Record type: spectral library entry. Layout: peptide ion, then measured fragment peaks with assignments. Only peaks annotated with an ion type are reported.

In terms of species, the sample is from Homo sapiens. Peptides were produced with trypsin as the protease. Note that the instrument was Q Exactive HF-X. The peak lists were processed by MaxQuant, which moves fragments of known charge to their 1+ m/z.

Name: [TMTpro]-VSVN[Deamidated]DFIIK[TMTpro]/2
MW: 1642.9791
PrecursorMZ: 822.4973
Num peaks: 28
120.081 22 imm(F)
261.160 4 FI internal
305.214 50 whole tag
376.288 38 a1
378.129 11 N[Deamidated]DF internal
404.283 69 b1
451.321 100 y1
473.306 7 b2-18
491.215 7 N[Deamidated]DFI internal
491.316 51 b2
562.391 13 a3
564.405 49 y2
572.373 13 b3-18
590.384 24 b3
677.490 16 y3
705.412 46 b4
820.438 45 b5
824.558 32 y4
939.513 6 a6
939.584 36 y5
967.507 32 b6
1052.599 11 a7
1054.612 37 y6
1080.591 34 b7
1153.678 7 y7
1193.676 17 b8
1240.714 20 y8
1643.989 41 prec
Estimated confidence: secure